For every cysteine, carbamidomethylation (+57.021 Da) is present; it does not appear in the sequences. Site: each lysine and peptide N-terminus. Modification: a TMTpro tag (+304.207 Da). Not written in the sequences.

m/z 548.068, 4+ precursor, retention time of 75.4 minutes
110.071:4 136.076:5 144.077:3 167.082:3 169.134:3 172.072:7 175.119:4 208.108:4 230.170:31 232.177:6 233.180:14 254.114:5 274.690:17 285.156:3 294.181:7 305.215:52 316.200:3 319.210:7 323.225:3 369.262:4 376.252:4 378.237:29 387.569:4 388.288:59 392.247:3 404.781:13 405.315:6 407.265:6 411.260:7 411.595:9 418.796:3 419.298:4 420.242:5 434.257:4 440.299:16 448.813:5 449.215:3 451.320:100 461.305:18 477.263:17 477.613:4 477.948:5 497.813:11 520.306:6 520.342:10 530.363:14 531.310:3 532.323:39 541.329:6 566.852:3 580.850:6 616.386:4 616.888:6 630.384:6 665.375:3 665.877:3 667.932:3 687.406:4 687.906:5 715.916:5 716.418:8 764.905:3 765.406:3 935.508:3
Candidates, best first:
  AKADS(+79.97)PVNGLPK | 0.99
PTMs: phosphorylation on S5 | Theoretical neutral mass: 2188.2439 Da | Explained intensity: 47% | Cleavages seen: 7 of 11 | Observed mass: 2188.243 Da
Interpreted peaks: 274.690 is y2²⁺; 285.156 is internal NGL; 305.215 is tag ion; 376.252 is b1; 404.781 is b2²⁺; 440.299 is b3²⁺; 451.320 is y1; 497.813 is b4²⁺; 530.363 is y2-H2O; 532.323 is b5-H3PO4²⁺; 580.850 is b6-H3PO4²⁺; 630.384 is b7-H3PO4²⁺; 687.406 is b8-H3PO4²⁺; 687.906 is b8-H3PO4²⁺ 13C; 715.916 is b9-H3PO4²⁺; 716.418 is b9-H3PO4²⁺ 13C; 764.905 is b9²⁺; 765.406 is b9²⁺ 13C

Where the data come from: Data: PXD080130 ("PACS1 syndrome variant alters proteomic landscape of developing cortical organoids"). Taxon: Homo sapiens. Cleaved with trypsin. Measured on Orbitrap Fusion Lumos (HCD).